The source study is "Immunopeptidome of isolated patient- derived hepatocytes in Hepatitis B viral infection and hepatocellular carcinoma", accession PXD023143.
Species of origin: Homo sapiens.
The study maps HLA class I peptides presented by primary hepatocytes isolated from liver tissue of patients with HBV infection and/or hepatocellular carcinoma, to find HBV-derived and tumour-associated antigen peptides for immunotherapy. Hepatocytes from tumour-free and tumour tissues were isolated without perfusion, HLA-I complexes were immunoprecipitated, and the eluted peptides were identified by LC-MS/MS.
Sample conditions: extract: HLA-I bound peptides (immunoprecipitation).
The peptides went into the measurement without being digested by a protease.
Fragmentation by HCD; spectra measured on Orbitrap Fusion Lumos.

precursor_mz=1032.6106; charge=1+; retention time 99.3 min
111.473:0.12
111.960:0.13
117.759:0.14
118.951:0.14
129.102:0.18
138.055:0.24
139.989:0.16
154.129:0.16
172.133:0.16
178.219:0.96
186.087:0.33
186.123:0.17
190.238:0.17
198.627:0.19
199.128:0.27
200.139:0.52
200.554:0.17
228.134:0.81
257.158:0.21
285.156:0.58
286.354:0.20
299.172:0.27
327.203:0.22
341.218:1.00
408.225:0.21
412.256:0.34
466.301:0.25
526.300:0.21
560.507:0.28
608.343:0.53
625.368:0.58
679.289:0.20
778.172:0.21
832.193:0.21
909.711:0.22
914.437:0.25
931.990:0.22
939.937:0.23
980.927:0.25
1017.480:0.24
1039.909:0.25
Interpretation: NLIANVLYL, very high, 98%
Calculated monoisotopic mass: 1031.6015 Da | Precursor error: +1.7 ppm | Explained intensity: 42% | Bonds covered: 5 of 8 | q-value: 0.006 | Residues the ladder does not order: N1-L2, L7-L9
Marked peaks: 228.134 b2; 341.218 b3; 412.256 b4; 526.300 b5; 625.368 b6; 608.343 b6-NH3; 200.139 a2; 285.156 int. ANV; 299.172 int. IAN; 327.203 int. NVL